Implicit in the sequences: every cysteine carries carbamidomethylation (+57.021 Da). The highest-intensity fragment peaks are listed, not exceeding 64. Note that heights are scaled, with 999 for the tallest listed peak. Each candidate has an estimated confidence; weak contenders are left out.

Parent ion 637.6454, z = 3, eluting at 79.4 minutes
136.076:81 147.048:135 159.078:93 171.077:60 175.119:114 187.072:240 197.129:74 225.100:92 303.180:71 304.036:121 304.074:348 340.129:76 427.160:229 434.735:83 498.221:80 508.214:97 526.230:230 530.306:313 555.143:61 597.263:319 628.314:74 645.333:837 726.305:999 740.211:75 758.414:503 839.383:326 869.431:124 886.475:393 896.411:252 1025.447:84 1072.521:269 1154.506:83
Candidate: H[+15.9949]ADSVAELGEQIDNLQR (prob. 75%)
Fragment ions:
159.078  internal-AD-CO
175.119  y1
187.072  internal-AD
225.100  b2
303.180  y2
340.129  b3
427.160  b4
434.735  y7-H2O(2+)
508.214  b5-H2O
526.230  b5
530.306  y4
597.263  b6
628.314  y5-NH3
645.333  y5
726.305  b7
758.414  y6
839.383  b8
869.431  y7-NH3
886.475  y7
896.411  b9
1025.447  b10
1072.521  y9

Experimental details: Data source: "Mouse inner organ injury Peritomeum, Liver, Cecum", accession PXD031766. The sample material stems from Mus musculus. NHS-EZ-LINK biotin-labeled matrix pulled down with streptavidin; FASP digestion with Lys-C and trypsin; nano-LC C18 (HSS T3, 105 min gradient) on Q Exactive HF, data-dependent top 10, label-free quantification. Sample conditions: strain: C57BL/6J; genotype: wild type; material: peritoneum; site: original labeled patch; treatment: surface matrix labeling with NHS-biotin and distant injury; time: 24 hours post injury; extract: streptavidin pulldown of biotin-labeled matrix. The proteins underwent trypsin digestion. Fragment spectra were generated by HCD and measured on Q Exactive HF.